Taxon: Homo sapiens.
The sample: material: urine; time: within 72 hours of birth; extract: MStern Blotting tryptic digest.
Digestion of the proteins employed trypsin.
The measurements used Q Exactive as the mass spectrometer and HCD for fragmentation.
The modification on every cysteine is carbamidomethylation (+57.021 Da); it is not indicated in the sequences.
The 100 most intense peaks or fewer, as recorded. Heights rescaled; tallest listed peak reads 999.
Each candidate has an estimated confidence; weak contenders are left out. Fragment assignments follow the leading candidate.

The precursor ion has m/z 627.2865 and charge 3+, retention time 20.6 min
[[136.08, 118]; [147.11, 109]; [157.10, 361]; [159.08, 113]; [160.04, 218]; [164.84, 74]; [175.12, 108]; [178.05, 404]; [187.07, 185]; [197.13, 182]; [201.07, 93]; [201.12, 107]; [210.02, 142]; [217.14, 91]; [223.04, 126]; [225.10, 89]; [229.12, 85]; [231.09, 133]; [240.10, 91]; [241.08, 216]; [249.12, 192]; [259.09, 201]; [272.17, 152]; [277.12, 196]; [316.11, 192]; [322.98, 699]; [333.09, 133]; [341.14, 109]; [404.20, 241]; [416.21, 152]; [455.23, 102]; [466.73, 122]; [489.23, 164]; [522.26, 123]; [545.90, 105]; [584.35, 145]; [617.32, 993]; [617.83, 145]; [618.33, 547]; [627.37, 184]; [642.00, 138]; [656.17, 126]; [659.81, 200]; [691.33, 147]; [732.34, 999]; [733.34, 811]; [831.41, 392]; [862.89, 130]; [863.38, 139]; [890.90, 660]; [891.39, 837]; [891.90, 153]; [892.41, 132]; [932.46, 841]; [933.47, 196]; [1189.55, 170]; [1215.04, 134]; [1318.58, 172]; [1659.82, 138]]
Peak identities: y1 +K 147.11 | y3 +PC 404.20 | y5 +GR 617.32 | y6 +D 732.34 | y7 +V 831.41 | y7++ 416.21 | y8 +T 932.46 | y8++ 466.73 | y10 +EQ 1189.55 | y11 +E 1318.58 | y11++ 659.81 | y15++ 890.90 | b2 +VG 157.10 | y9-NH3++ 522.26 | internal GE-CO 159.08 | internal GE 187.07 | internal TV 201.12 | internal EE-H2O 241.08 | internal EF-CO 249.12 | internal EE 259.09 | internal EF 277.12 | internal GEE 316.11 | y6 isotope 733.34 | y15++ isotope 891.39
Peptide call: VGEEFEEQTVDGRPCK (high, 99%)
Theoretical neutral mass: 1878.8418 Da
Error: -2.2 ppm
Source protein: Cellular retinoic acid-binding protein 2 (CRABP2, P29373)
Taxon: Homo sapiens
Measured neutral mass: 1878.838 Da
Residues whose order the peaks leave open: E3-F5, E7-Q8, G12-R13, P14-C15